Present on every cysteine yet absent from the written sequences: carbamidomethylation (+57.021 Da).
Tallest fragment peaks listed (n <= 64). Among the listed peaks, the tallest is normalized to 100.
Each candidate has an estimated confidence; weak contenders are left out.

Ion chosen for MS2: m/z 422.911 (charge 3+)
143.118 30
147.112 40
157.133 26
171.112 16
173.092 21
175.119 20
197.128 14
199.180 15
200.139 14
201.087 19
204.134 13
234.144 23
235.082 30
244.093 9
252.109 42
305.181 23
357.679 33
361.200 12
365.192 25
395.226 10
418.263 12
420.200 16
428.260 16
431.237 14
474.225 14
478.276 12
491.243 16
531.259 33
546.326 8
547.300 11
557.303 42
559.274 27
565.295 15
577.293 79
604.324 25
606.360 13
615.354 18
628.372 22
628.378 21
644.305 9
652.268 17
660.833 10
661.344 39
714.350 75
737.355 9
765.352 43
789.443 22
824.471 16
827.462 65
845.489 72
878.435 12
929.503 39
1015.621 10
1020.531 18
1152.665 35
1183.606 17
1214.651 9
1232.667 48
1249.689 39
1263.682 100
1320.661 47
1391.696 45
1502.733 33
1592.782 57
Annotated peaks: 147.112 = y1 | 234.144 = y2 | 235.082 = b2-NH3 | 252.109 = b2 | 305.181 = y3 | 361.200 = b6 2+ | 365.192 = b3 | 395.226 = y7 2+ | 418.263 = y4 | 478.276 = b4 | 546.326 = y5 | 661.344 = y6 | 789.443 = y7 | 1015.621 = y9 | 1152.665 = y10
Best match: NHIIKDQLASK
How sure: 99%
Next best: none close
Modified residues: none
Formula: C55H95N17O17
Intensity explained: 20%
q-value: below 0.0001
Protein: Transforming growth factor-beta-induced protein ig-h3 (TGFBI, Q15582)
Position in protein: 437-447
Measured neutral mass: 1265.711 Da
Order not fixed by the main ion series: none

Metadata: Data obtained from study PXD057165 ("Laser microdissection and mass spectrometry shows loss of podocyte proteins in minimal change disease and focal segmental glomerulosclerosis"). The sample was sourced from Homo sapiens. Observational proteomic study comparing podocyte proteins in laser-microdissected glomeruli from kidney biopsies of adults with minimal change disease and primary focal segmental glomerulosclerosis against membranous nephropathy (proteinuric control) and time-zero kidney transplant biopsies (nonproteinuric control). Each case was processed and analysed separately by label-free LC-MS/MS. Sample details: material: kidney glomeruli (laser-microdissected, FFPE biopsy); clinical group: membranous nephropathy. Digestion: trypsin. Spectrometer: Q Exactive.